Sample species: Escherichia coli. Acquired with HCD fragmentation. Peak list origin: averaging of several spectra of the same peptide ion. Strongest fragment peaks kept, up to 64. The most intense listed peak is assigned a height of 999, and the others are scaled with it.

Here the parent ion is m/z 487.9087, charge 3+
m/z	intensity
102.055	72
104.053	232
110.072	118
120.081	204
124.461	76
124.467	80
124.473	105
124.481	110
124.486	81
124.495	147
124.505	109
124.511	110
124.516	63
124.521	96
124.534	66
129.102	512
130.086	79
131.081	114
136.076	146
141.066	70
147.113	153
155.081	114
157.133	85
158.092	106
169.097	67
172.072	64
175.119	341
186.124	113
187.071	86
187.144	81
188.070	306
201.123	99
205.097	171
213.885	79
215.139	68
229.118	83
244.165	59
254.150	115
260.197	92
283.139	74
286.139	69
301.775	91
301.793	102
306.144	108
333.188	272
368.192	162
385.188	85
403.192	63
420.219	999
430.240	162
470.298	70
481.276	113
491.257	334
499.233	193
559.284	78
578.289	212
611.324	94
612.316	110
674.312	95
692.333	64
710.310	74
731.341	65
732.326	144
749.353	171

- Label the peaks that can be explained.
  imm. M = 104.053; y1-NH3 = 158.092; y1 = 175.119; int(PGV) = 254.150; y3 = 333.188; int(PGVN) = 368.192; b4 = 385.188; y4-NH3 = 403.192; y4 = 420.219; int(PGVNL) = 481.276; y5 = 491.257; b5 = 499.233; y6 = 578.289; b6 = 612.316; y7 = 692.333; y8-H2O = 731.341; y8-NH3 = 732.326; y8 = 749.353

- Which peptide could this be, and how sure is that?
  1. MPGVNLTGNSASGTR (0.99)

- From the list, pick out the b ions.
  b4, b5 and b6.

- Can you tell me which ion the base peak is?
  Identity of m/z 420.219: y4 - the last 4 residues (SGTR), charge 1+.